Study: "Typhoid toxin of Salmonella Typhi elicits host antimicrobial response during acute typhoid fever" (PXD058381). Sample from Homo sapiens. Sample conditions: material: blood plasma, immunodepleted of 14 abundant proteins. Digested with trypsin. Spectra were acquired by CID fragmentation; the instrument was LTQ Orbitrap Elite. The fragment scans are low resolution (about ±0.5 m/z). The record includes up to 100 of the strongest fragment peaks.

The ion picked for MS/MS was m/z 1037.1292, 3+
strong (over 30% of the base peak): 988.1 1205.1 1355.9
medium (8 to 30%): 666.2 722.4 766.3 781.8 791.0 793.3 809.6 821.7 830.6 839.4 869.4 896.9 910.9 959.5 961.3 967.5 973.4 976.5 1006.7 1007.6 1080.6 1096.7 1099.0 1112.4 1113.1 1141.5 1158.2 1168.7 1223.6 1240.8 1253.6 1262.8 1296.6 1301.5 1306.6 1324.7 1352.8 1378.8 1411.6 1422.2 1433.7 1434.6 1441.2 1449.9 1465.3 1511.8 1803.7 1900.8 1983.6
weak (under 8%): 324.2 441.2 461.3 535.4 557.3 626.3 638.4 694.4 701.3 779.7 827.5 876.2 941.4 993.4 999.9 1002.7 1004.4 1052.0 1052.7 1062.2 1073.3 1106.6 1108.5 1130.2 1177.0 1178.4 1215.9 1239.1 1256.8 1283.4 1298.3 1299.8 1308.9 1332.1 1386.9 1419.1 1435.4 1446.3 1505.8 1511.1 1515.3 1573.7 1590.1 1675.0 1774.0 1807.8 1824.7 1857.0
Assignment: PNGMWDGETAVC[Carbamidomethyl]DNGAGHC[Carbamidomethyl]PNPGISLGAVR
How sure: 99%
Lower-ranked matches: none close
Modified residues: carbamidomethylation on C12 and carbamidomethylation on C19
Molecular formula: C128H197N41O44S3
Calculated monoisotopic mass: 3108.3600 Da
Error: +1.8 ppm
Share of listed intensity explained: 39%
Bond coverage: 12 of 29
From protein: Complement C2 (C2, P06681)
Organism: Homo sapiens
Labelled peaks:
b6	701.3
y16^2+	781.8
y17^2+	839.4
y9	869.4
y19-H2O^2+	967.5
y19^2+	976.5
b9	988.1
y11	1080.6
b11-NH3	1141.5
y24^2+	1205.1
y12-NH3	1223.6
y12	1240.8
y25-H2O^2+	1253.6
y25^2+	1262.8
b12-NH3	1301.5
y26^2+	1355.9
b13	1433.7
y28^2+	1449.9
y15	1505.8